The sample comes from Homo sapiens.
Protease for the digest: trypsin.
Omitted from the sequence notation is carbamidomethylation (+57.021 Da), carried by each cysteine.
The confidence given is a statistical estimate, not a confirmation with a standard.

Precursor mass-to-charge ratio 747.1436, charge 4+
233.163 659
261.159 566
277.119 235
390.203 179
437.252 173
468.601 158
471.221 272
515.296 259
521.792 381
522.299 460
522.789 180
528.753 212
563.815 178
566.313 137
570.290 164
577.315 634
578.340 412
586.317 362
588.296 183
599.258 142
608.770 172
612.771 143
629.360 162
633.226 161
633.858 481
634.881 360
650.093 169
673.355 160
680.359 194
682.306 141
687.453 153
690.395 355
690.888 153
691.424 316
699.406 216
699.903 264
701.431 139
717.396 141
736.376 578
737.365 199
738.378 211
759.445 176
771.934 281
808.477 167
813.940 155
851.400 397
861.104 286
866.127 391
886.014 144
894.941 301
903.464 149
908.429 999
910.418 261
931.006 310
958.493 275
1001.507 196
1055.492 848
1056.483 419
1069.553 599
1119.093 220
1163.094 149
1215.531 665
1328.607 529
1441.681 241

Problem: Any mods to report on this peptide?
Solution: Nope.

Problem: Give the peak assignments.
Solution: [(437.252, "y(3) +YVR"), (736.376, "y(6) +GNQ"), (851.400, "y(7) +D"), (908.429, "y(8) +G"), (1055.492, "y(9) +F"), (1215.531, "y(10) +C"), (1328.607, "y(11) +L"), (1441.681, "y(12) +L"), (894.941, "y(15)²⁺ +PHL"), (1069.553, "y(18)²⁺ +HVL"), (1119.093, "y(19)²⁺ +V"), (866.127, "y(22)³⁺ +PYV"), (261.159, "b(2) +LF"), (390.203, "b(3) +E"), (886.014, "b(15)²⁺"), (599.258, "y(10)-H2O²⁺"), (233.163, "a(2)"), (277.119, "FE internal")]

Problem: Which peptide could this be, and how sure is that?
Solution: LFEPYVVHVLPHLLLCFGDGNQYVR
Estimated probability: 99%
Not ruled out: none in contention

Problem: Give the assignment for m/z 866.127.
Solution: m/z 866.127 is identified as y(22)³⁺, representing the last 22 residues (PYVVHVLPHLLLCFGDGNQYVR), charge 3+.

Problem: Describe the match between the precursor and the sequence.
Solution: m/z calculated: 747.1416. Resulting error: +2.7 ppm.

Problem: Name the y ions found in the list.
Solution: y3, y6, y7, y8, y9, y10, y11, y12, y15, y18, y19 and y22.

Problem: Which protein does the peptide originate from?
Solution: Stalled ribosome sensor GCN1 (GCN1, Q92616), residues 1452 to 1476.